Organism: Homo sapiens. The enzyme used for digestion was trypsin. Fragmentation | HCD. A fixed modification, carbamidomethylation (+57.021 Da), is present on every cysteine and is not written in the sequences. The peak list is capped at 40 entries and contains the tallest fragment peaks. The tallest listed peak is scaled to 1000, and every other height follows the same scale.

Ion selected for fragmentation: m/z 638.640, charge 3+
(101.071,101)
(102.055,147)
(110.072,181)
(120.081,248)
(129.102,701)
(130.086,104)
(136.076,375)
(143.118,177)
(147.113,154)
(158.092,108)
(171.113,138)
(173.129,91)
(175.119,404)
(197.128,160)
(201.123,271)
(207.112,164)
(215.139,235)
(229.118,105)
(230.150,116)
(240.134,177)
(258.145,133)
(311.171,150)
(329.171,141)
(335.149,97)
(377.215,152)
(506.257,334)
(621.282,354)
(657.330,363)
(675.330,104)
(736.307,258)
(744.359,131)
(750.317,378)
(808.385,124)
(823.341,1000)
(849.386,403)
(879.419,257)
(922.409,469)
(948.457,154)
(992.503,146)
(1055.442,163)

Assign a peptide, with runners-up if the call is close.
  TKFGSTADALVSDDETTR (very high)

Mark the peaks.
{"y1": 175.119, "y4": 506.257, "y5": 621.282, "y6": 736.307, "y7": 823.341, "y8": 922.409, "b2": 230.150, "b3": 377.215, "b8": 808.385, "b9": 879.419, "b10": 992.503, "y1-NH3": 158.092, "immonium E": 102.055, "immonium F": 120.081}

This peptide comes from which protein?
Transport and Golgi organization protein 1 homolog (MIA3, Q5JRA6), residues 277 to 294.

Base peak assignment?
The ion observed at m/z 823.341 is y7. It represents the last 7 residues (SDDETTR), charge 1+.

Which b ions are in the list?
b2, b3, b8, b9 and b10.